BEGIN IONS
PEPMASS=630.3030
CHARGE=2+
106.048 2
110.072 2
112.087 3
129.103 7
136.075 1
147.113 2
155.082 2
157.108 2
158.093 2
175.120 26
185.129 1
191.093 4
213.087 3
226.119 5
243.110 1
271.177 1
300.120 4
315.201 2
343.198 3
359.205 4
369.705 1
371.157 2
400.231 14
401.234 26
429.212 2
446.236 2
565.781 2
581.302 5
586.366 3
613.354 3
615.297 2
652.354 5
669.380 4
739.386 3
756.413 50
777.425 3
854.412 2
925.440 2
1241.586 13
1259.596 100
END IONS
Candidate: (+42.01)-STSADSPGRPSR (0.90)
Modified residues: acetylation on the N-terminus
Formula: C49H82N18O21
Precursor mass error: +1.0 ppm
Explained intensity: 66%
Backbone bonds with an ion: 5 of 11
Protein match: DUF881 domain-containing protein (SRIMR7_19810, A0ABY3Z4F2)
Protein positions: 2-13
Taxon: Streptomyces rimosus
Observed mass: 1258.591 Da
Residues whose order the peaks leave open: T2-D5, P7-R9, P10-S11
Peak labels:
112.087  immonium R-NH3
157.108  y_1-H2O
158.093  y_1-NH3
175.120  y_1
213.087  b_2-H2O
300.120  b_3-H2O
359.205  y_3
369.705  y_7-H2O 2+
371.157  b_4-H2O
565.781  y_11 2+
652.354  y_6-NH3
669.380  y_6
739.386  y_7-NH3
756.413  y_7
854.412  y_8-NH3
1259.596  precursor

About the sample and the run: Sample organism: Streptomyces rimosus subsp. rimosus. The sample: material: cells. The digest was prepared with trypsin. MS/MS acquired on Q Exactive HF. Peaks come from MaxQuant's processed lists, in which most multiply charged fragments are given as 1+.